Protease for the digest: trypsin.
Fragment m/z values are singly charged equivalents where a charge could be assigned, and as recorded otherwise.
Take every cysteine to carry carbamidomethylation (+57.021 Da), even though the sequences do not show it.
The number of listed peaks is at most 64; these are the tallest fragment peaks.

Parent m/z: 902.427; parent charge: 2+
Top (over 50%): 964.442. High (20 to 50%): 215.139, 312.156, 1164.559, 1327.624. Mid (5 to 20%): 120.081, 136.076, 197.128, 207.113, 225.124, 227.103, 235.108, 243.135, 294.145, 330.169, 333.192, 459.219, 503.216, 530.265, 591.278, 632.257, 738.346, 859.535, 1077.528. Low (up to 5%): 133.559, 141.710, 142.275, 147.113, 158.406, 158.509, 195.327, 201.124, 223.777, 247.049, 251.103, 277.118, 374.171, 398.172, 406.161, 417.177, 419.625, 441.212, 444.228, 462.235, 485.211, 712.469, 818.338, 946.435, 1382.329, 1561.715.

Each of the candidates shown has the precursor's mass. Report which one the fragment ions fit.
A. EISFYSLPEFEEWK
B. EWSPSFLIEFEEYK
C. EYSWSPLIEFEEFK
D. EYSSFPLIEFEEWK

EISFYSLPEFEEWK, option A. Matched b and y ions by option: 12 for A, 1 for B, 1 for C and 5 for D.

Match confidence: 99%
Peak annotations: 964.442 [y7], 215.139 [a2], 1164.559 [y9], 312.156 [b3-18], 1327.624 [y10], 632.257 [int(PEFEE)], 1077.528 [y8], 120.081 [Imm-F], 738.346 [y5], 136.076 [Imm-Y], 207.113 [int(SF-28)], 243.135 [b2], 333.192 [y2], 235.108 [int(SF)], 503.216 [int(PEFE)], 225.124 [b2-18], 591.278 [y4], 227.103 [int(PE)], 330.169 [b3], 530.265 [y8-18^2], 374.171 [int(PEF)], 818.338 [int(PEFEEW)], 406.161 [int(EFE)], 444.228 [y3-18], 462.235 [y3], 398.172 [int(SFY)], 1561.715 [y12], 946.435 [y7-18], 147.113 [y1], 251.103 [int(YS)], 277.118 [int(EF)], 201.124 [int(IS)]